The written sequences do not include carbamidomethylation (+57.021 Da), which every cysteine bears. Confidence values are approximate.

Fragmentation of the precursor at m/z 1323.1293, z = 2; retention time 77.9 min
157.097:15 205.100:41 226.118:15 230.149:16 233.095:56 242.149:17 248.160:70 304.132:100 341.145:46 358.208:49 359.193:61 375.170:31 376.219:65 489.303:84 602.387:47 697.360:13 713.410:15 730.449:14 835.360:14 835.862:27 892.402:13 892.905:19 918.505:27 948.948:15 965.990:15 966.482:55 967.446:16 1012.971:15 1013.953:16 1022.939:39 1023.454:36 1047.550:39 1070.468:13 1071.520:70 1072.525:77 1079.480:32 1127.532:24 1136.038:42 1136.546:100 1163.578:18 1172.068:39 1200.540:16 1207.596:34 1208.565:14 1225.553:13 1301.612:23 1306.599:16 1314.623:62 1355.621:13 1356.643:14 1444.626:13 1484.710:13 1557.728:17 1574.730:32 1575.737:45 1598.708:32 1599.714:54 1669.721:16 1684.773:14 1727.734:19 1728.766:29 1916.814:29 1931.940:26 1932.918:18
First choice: TMAAPQDSLRPGEEDEGMQLLQTK (99%)
Mods: none
Monoisotopic mass: 2644.2473 Da
Share of listed intensity explained: 70%
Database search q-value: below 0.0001
Protein match: Receptor for retinol uptake STRA6 (STRA6, Q9BX79)
Observed mass: 2644.244 Da
Fragment annotation: 304.132 is b3+, 1136.546 is y20++ iso1, 489.303 is y4+, 1072.525 is b10+ iso1, 248.160 is y2+, 1071.520 is b10+, 376.219 is y3+, 1314.623 is parent-NH3++, 359.193 is y3-NH3+, 233.095 is b2+, 1599.714 is b15+ iso1, 358.208 is y3-H2O+, 602.387 is y5+, 341.145 is int PQD, 1575.737 is y14+ iso1, 1136.038 is y20++, 205.100 is a2+, 1047.550 is y9+, 1207.596 is b12-H2O+, 1598.708 is b15+, 1574.730 is y14+, 375.170 is b4+, 918.505 is y8+, 1127.532 is y20-NH3++, 1727.734 is b16+, 242.149 is int QL, 1557.728 is y14-NH3+, 230.149 is y2-H2O+, 226.118 is int PQ, 713.410 is y6-NH3+, 965.990 is y17++, 730.449 is y6+, 1208.565 is b12-NH3+, 1070.468 is b20-NH3++, 697.360 is int PQDSLR

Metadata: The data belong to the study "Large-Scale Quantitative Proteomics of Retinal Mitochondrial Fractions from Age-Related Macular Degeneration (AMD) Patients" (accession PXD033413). Sample species: Homo sapiens. Recorded for this sample: material: retinal pigment epithelium, organelle-enriched fraction; clinical group: no AMD (Minnesota Grading System stage 1). Proteins were proteolysed with trypsin. Data acquired on Orbitrap Fusion Lumos.